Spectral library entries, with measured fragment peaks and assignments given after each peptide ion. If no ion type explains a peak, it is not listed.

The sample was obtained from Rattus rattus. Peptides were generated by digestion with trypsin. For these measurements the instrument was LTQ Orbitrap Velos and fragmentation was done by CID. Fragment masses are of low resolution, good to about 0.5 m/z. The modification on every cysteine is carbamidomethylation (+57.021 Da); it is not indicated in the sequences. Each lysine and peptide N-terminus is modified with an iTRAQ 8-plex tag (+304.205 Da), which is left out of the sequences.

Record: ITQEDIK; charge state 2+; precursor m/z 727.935
390.42	12	a1
418.40	58	b1
419.43	7	b1 13C
451.41	36	y1
501.42	12	b2-H2O
519.35	8	b2 or y6^2+
564.43	94	y2
565.43	17	y2 13C
629.38	6	b3-H2O
647.43	17	b3
648.45	4	b3 13C
679.48	17	y3
776.55	14	b4
777.60	4	b4 13C
790.58	4	y4-H2O
808.53	15	y4
809.62	4	y4 13C
873.62	5	b5-H2O
891.57	100	b5
892.58	37	b5 13C
919.59	7	y5-NH3
920.67	4	y5-NH3 13C
936.67	10	y5
937.72	4	y5 13C
986.67	3	b6-H2O
1004.65	29	b6
1005.66	13	b6 13C
1019.69	5	y6-H2O
1037.66	85	y6
1038.65	31	y6 13C
Confidence: 90%
Other possibilities: LTQEDLK (5%)

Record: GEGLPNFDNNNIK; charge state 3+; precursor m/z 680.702
451.44	100	y1
452.40	16	y1 13C
491.36	10	b2
510.49	7	b7^2+
548.34	29	b3
549.34	6	b3 13C
564.46	26	y2
565.44	7	y2 13C
633.46	38	a4 or y8-NH3^2+
690.65	23	y9^2+
739.15	29	b11^2+
792.64	6	y4
793.60	3	y4 13C
795.74	90	b12^2+
872.56	13	b6
873.56	5	b6 13C
906.65	5	y5
1019.55	7	b7
1020.60	4	b7 13C
1021.63	4	y6
1134.70	5	b8
1135.60	3	b8 13C
Confidence: 99%

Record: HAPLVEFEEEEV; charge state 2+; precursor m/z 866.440
414.38	6	a1
442.38	28	b1
443.34	3	b1 13C
476.47	11	b6^2+
485.39	4	a2
513.36	47	b2
514.39	6	b2 13C
550.00	10	b7^2+
614.54	27	b8^2+
679.12	45	b9^2+
723.55	14	b4
724.60	4	b4 13C
743.68	71	b10^2+
781.39	3	y6
794.57	9	a5
808.24	100	b11^2+
822.61	39	b5
823.59	12	b5 13C
892.49	3	y7-H2O
910.45	3	y7
951.64	38	b6
952.63	13	b6 13C
1098.69	22	b7
1099.68	9	b7 13C
1219.60	12	y10
1220.59	8	y10 13C
1227.67	24	b8
1228.66	11	b8 13C
1290.62	5	y11
1356.72	13	b9
1357.70	7	b9 13C
1485.74	5	b10
1486.71	3	b10 13C
Confidence: 99%

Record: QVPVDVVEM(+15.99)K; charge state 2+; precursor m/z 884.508
405.35	6	a1
433.34	99	b1
451.41	12	y1
504.36	25	a2
532.36	88	b2
533.35	14	b2 13C
598.42	11	y2
727.52	8	y3
728.53	9	b4
843.66	55	b5
844.62	21	b5 13C
925.66	32	y5
926.63	10	y5 13C
942.67	17	b6
943.68	7	b6 13C
1040.64	6	y6
1041.70	22	b7
1042.79	9	b7 13C
1170.74	18	b8
1171.75	12	b8 13C
1236.72	100	y8
1237.70	43	y8 13C
1335.77	23	y9
1336.77	12	y9 13C
Confidence: 99%